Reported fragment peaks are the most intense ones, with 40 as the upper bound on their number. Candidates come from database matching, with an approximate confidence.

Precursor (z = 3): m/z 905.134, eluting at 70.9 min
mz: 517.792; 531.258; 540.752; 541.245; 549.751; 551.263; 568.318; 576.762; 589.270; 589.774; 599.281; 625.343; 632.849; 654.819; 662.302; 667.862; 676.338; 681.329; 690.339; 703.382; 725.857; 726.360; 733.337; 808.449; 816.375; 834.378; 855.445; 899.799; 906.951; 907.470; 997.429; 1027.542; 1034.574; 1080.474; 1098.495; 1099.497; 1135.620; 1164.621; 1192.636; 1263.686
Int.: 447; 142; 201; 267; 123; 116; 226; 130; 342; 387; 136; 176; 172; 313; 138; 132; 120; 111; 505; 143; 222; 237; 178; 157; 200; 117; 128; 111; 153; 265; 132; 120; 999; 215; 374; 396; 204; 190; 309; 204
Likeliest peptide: MPASFQATYTPIAAAGTPAQIEHLAR
Estimated confidence: moderate, 65%
Not ruled out: PMASFQATYTPIAAAGTPAQIEHLAR (very weak, 25%)
Measured neutral mass: 2712.380 Da
Assigned peaks (top candidate): 517.792 = y9++, 531.258 = internal PASFQ, 568.318 = y10++, 625.343 = y5, 662.302 = b6, 667.862 = y13++, 676.338 = internal PAQIEH, 703.382 = y14++, 733.337 = b7, 808.449 = y16++, 816.375 = b8-H2O, 834.378 = b8, 997.429 = b9, 1034.574 = y9, 1080.474 = b10-H2O, 1098.495 = b10, 1099.497 = b10 iso1, 1135.620 = y10, 1192.636 = y11, 1263.686 = y12

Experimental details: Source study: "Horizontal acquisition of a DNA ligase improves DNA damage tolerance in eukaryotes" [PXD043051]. The sample derives from Adineta vaga. Sample conditions: material: whole animal soluble protein extract. Proteins were cut into peptides with trypsin. Acquisition instrument: timsTOF Pro.